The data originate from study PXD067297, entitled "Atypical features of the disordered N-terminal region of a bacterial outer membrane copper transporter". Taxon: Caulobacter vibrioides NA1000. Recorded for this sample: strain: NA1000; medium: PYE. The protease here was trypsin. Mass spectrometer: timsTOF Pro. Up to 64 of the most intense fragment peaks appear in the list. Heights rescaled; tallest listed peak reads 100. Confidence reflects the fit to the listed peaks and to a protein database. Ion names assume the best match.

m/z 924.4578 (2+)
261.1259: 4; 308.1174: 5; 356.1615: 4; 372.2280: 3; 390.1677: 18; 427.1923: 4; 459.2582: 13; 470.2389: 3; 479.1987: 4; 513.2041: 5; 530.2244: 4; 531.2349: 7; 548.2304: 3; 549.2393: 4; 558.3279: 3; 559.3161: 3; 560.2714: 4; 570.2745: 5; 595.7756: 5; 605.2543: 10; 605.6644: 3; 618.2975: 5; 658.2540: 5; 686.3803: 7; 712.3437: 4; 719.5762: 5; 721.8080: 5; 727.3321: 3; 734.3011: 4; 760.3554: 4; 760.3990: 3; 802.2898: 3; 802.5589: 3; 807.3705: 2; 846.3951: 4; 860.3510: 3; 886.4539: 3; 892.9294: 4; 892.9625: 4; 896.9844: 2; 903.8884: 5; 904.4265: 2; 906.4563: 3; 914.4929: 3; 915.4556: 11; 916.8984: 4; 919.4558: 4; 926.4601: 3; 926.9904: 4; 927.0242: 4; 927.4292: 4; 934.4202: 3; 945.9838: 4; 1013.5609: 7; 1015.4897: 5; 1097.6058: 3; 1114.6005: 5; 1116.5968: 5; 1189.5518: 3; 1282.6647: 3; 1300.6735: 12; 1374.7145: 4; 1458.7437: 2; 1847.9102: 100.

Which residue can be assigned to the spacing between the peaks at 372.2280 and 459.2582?
With a residue mass of 87.0320, serine (S) matches the gap of 87.0302.

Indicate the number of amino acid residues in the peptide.
Residue count: 17.

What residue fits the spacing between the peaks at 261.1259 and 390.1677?
The distance between the peaks is 129.0418, which fits the residue mass of glutamate (E), 129.0426.

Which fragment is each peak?
261.1259: b2, 372.2280: y3, 390.1677: b3, 459.2582: y4, 530.2244: b5-18, 548.2304: b5, 558.3279: y5, 605.2543: b6, 686.3803: y6, 734.3011: b7, 914.4929: y8, 915.4556: prec-18(2+), 934.4202: b9, 1013.5609: y9, 1114.6005: y10, 1282.6647: y12-18, 1300.6735: y12, 1458.7437: y14, 1847.9102: prec

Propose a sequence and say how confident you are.
LM[+15.9949]ESAGETVDLQVSPQK (99%)